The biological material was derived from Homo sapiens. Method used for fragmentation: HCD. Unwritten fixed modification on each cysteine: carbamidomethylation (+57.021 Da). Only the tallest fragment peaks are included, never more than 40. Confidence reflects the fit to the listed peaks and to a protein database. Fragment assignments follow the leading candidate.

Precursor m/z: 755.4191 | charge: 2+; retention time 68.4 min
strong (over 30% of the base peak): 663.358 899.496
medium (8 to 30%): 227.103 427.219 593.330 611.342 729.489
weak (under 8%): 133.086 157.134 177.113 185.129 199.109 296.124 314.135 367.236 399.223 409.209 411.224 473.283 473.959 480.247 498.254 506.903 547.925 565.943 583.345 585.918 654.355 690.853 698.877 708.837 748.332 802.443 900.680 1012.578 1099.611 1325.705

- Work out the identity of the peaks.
  663.358 -> y12²⁺, 899.496 -> y8, 611.342 -> b6, 593.330 -> b6-H2O, 427.219 -> internal-PESI, 227.103 -> internal-PE, 1099.611 -> y10, 314.135 -> internal-PES, 654.355 -> y12-H2O²⁺, 1325.705 -> y12, 698.877 -> y13²⁺, 480.247 -> b5-H2O, 1012.578 -> y9, 583.345 -> a6, 185.129 -> b2, 498.254 -> b5, 473.283 -> y4, 296.124 -> internal-PES-H2O, 157.134 -> a2, 802.443 -> y7, 199.109 -> internal-PE-CO, 411.224 -> b4

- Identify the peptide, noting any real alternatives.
  IAPESIPSLEALNR
How sure: 99%

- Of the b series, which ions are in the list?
  b2, b4, b5 and b6.